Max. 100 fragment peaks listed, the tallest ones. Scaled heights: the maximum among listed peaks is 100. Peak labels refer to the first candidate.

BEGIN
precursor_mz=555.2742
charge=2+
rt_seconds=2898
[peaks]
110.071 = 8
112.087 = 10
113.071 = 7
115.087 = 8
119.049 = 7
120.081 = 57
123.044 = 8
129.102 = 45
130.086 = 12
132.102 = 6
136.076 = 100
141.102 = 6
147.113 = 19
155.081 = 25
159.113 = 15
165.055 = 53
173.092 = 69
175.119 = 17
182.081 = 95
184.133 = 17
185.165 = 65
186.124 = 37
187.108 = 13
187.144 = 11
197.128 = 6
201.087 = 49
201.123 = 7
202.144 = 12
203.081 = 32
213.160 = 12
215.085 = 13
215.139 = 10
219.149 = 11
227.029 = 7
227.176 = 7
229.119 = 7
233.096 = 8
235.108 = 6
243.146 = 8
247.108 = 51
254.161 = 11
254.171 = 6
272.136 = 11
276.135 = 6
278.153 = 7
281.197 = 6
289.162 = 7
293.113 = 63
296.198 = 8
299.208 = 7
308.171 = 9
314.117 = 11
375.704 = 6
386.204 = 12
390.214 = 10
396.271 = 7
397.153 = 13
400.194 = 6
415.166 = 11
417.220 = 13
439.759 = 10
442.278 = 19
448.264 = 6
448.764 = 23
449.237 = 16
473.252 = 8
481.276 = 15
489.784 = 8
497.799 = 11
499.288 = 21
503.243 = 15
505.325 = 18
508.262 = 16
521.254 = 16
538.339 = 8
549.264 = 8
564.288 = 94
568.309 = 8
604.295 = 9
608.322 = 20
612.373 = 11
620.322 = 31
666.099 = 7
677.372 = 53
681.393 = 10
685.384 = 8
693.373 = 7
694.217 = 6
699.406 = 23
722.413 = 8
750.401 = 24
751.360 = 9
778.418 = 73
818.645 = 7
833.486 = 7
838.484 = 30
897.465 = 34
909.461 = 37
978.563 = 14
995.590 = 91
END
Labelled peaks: {"112.087": "immonium R-NH3", "120.081": "immonium F", "173.092": "a2", "175.119": "y1", "201.087": "b2", "272.136": "y2-NH3", "289.162": "y2", "314.117": "b3-H2O", "400.194": "y3-NH3", "415.166": "b4-H2O", "417.220": "y3", "564.288": "y4", "677.372": "y5", "778.418": "y6", "909.461": "y7"}
Putative peptide: EAMTIFQNR, very strong
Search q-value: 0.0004; From protein: Centrosomal protein POC5 (POC5, Q8NA72); Location: 365-373; Neutral mass: 1108.534 Da

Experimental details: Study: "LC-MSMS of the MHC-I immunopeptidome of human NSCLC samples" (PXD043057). The sample analysed here came from Homo sapiens. Frozen tumor tissue homogenized in CHAPS lysis buffer; MHC I complexes immunoprecipitated with W6/32 antibody beads, acid-eluted, peptides desalted on C18 stage tips; label-free nanoLC-MS/MS (C18, positive mode) on Q Exactive HF or Orbitrap Exploris 480. Recorded for this sample: material: lung tumor tissue; clinical group: non-small cell lung carcinoma; extract: MHC class I immunoprecipitation (W6/32), eluted peptides. No enzymatic digestion preceded the measurement of these peptides.